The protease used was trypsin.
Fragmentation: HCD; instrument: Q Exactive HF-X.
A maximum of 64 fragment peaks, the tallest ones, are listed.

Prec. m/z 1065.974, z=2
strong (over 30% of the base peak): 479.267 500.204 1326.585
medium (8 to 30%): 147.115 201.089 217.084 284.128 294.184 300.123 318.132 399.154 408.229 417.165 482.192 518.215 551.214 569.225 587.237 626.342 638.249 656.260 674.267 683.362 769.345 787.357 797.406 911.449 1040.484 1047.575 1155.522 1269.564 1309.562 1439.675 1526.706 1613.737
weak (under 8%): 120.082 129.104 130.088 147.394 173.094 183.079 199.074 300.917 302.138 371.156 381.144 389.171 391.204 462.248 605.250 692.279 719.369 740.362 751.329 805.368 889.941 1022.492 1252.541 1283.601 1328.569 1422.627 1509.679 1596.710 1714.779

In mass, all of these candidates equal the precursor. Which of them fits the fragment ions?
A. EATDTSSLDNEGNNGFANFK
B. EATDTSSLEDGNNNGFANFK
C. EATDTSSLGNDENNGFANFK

The answer is C.

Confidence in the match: very high, 99%
Fragment matches: y1 (147.115), y2 (294.184), y3 (408.229), y4 (479.267), y5 (626.342), y6 (683.362), y7 (797.406), y8 (911.449), y9 (1040.484), y10 (1155.522), y11 (1269.564), y12 (1326.585), y13 (1439.675), y14 (1526.706), y15 (1613.737), y16 (1714.779), b2 (201.089), b3 (302.138), b4 (417.165), b5 (518.215), b6 (605.250), b7 (692.279), b8 (805.368), y1-18 (129.104), y1-17 (130.088), y3-17 (391.204), y11-17 (1252.541), y12-17 (1309.562), y14-17 (1509.679), y15-17 (1596.710), b2-18 (183.079), b3-18 (284.128), b4-18 (399.154), b5-18 (500.204), b6-18 (587.237), b7-18 (674.267), b8-18 (787.357), a2 (173.094), a4 (389.171), int TD-18 (199.074), int TD (217.084), int TDT-18 (300.123), int TDT (318.132), imm(F) (120.082)